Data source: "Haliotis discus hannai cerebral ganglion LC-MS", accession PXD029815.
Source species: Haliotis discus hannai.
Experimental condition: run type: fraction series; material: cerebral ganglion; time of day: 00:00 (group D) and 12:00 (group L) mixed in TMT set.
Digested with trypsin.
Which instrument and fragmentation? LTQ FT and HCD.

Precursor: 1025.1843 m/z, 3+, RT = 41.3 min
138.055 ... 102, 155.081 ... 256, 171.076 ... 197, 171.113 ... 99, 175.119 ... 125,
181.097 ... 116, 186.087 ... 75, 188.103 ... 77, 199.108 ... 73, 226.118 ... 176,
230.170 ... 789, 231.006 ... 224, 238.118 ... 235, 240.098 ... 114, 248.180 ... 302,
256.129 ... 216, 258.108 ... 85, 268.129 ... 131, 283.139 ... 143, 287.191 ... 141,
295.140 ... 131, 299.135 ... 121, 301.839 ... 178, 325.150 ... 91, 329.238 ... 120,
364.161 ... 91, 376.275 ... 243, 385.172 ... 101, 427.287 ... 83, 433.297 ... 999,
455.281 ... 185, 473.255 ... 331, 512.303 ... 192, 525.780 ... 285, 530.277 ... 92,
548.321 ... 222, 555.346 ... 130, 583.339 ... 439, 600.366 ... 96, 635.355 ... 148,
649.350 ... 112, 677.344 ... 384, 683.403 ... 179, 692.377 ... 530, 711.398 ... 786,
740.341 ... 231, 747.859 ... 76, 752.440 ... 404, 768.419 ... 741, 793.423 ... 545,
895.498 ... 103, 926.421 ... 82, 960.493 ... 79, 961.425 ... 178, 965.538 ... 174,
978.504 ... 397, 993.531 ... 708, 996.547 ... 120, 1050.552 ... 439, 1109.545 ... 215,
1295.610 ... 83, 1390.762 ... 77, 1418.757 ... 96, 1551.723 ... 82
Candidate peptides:
- [+229.1629]-GPAGAQGPQGPTGLSGP[+15.9949]TGEMGQTGSDGK[+229.1629] selected as M+2, probability 0.90
- [+229.1629]-GPAGAQGPQGP[+15.9949]TGLSGPTGEMGQTGSDGK[+229.1629] selected as M+2, probability 0.10
Modifications: a TMT 6/10/11-plex tag on the N-terminus, oxidation on P17 and a TMT 6/10/11-plex tag on K29 | Molecular formula: C121[13C]8H209N35[15N]2O47S | Explained intensity: 70% | Cleavages seen: 18 of 28 | Measured neutral mass: 3072.531 Da (M+2 peak) | Order not fixed by the main ion series: P2-A3, P8-Q9, P11-L14, S15-T18, G19-E20, G22-Q23
Interpreted peaks under the best match: 155.081 -> internal-GP, 171.076 -> internal-GP[+15.9949], 171.113 -> internal-GL, 181.097 -> internal-PT-H2O, 186.087 -> internal-QG, 199.108 -> internal-PT, 226.118 -> internal-PQ, 230.170 -> tag ion, 238.118 -> internal-GPT-H2O, 240.098 -> internal-SGP[+15.9949]-H2O, 256.129 -> internal-GPT, 258.108 -> internal-SGP[+15.9949], 283.139 -> internal-QGP, 287.191 -> b1, 376.275 -> y1, 427.287 -> a3, 433.297 -> y2, 455.281 -> b3, 512.303 -> b4, 548.321 -> y3, 555.346 -> a5, 583.339 -> b5, 635.355 -> y4, 683.403 -> a6, 692.377 -> y5, 711.398 -> b6, 768.419 -> b7, 793.423 -> y6, 960.493 -> y8-H2O, 965.538 -> a9, 978.504 -> y8, 993.531 -> b9, 1050.552 -> b10, 1109.545 -> y9, 1295.610 -> y11, 1390.762 -> a14, 1418.757 -> b14